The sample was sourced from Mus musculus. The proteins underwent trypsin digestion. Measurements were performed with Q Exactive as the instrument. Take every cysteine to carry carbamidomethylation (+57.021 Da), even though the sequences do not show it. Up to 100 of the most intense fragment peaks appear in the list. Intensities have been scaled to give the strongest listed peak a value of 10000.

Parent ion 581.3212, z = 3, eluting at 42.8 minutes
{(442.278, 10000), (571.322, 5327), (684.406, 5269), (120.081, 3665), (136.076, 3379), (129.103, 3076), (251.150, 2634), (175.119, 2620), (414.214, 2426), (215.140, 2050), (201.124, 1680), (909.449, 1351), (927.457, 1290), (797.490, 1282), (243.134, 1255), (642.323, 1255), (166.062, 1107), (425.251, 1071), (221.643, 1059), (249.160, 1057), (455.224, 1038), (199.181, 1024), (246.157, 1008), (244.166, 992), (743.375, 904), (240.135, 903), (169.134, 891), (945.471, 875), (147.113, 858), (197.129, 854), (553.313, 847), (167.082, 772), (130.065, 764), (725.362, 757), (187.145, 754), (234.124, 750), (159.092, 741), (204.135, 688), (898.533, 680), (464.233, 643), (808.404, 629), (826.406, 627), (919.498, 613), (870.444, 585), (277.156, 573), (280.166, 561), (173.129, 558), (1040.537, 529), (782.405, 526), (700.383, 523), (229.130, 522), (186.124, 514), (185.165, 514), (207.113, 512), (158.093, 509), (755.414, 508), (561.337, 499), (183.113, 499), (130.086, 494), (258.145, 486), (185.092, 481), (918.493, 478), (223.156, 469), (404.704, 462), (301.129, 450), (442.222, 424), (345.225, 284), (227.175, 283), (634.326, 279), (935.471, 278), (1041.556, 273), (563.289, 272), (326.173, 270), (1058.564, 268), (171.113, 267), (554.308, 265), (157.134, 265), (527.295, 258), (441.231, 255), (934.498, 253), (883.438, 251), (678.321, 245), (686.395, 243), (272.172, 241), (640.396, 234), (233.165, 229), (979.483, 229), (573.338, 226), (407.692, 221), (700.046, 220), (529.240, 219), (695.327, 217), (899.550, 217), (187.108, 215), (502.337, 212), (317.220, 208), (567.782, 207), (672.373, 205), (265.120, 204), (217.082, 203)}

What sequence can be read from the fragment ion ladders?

Precursor: m/z 581.3212; charge: 3+; neutral mass: 1740.942 Da.

Reading the y ions from the C-terminus, with water plus a proton (19.018) as the start:
y1 175.119: +156.101 = R
y2 246.157: +71.038 = A
y3 345.225: +99.068 = V
y4 442.278: +97.053 = P
y5 571.322: +129.044 = E
y6 684.406: +113.084 = L/I
y7 797.490: +113.084 = L/I
y8 898.533: +101.043 = T
Difference between MH+ and the last y ion: 843.42 = residues not identified by this step

b series, N-terminal end first, starting from the mass of a proton (1.007):
b2 251.150: +250.143 = a gap that fits H + L/I (order open)
b3 414.214: +163.064 = Y
b4 527.295: +113.081 = L/I
b5 642.323: +115.028 = D
b6 743.375: +101.052 = T
b8 945.471: +202.096 = a gap that fits A + M, or T + T (order open)

The complement of y 898.533 lies 101.05 from b 743.375: T

So far the sequence reads <250.143>YLDTTTLLEPVAR, with masses in place of the unread parts. Read L as L or I.

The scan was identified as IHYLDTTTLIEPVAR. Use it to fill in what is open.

250.143 = IH (calculated 250.143)
Calculated mass 1740.941 Da; observed 1740.942 Da.

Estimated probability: 99%
Matched peaks:
m/z 175.119: y1 +R
m/z 246.157: y2 +A
m/z 345.225: y3 +V
m/z 442.278: y4 +P
m/z 221.643: y4++
m/z 571.322: y5 +E
m/z 684.406: y6 +I
m/z 797.490: y7 +L
m/z 898.533: y8 +T
m/z 251.150: b2 +IH
m/z 414.214: b3 +Y
m/z 527.295: b4 +L
m/z 642.323: b5 +D
m/z 743.375: b6 +T
m/z 945.471: b8 +TT
m/z 158.093: y1-NH3
m/z 229.130: y2-NH3
m/z 425.251: y4-NH3
m/z 553.313: y5-H2O
m/z 277.156: y5-H2O++
m/z 725.362: b6-H2O
m/z 826.406: b7-H2O
m/z 927.457: b8-H2O
m/z 464.233: b8-H2O++
m/z 1040.537: b9-H2O
m/z 223.156: a2
m/z 169.134: internal PV-CO
m/z 171.113: internal VA
m/z 187.145: internal TL-CO
m/z 197.129: internal PV
m/z 199.181: internal LI-CO
m/z 215.140: internal TL
m/z 217.082: internal DT
m/z 227.175: internal LI
m/z 243.134: internal IE
m/z 301.129: internal HY
m/z 326.173: internal EPV
m/z 529.240: internal HYLD
m/z 136.076: Imm-Y